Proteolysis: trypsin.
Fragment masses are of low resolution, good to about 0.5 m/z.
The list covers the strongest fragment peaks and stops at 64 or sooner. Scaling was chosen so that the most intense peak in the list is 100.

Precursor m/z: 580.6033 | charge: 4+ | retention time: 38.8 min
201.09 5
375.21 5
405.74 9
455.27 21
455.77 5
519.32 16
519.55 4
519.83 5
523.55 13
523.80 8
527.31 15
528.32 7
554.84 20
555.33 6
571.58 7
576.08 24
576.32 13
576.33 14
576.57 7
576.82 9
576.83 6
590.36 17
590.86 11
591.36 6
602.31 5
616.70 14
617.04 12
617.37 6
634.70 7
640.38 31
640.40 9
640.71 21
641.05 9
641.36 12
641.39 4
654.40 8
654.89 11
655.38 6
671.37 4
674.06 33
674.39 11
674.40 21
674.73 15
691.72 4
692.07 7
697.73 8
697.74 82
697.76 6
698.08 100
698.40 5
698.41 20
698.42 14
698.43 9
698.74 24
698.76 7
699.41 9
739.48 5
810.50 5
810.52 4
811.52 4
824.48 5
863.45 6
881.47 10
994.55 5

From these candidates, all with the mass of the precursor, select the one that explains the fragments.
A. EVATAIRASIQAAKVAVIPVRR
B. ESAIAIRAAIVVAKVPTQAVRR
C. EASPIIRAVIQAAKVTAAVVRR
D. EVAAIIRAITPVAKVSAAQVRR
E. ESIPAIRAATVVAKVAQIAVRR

Choose A, EVATAIRASIQAAKVAVIPVRR.

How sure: confident, 99%
Peak labels: y7++ = 405.74; y8++ or b5-NH3 = 455.27; y9++ = 519.32; y4 = 527.31; y4 M+1 = 528.32; y10++ or b17-H2O+++ = 554.84; prec-H2O++++ = 576.08; y11++ = 590.36; y17+++ = 617.04; y5 = 640.38; y12++ = 654.89; y19+++ = 674.06; y20+++ = 698.08; y6 = 739.48; y7 = 810.50; b9-H2O = 881.47; b10-H2O = 994.55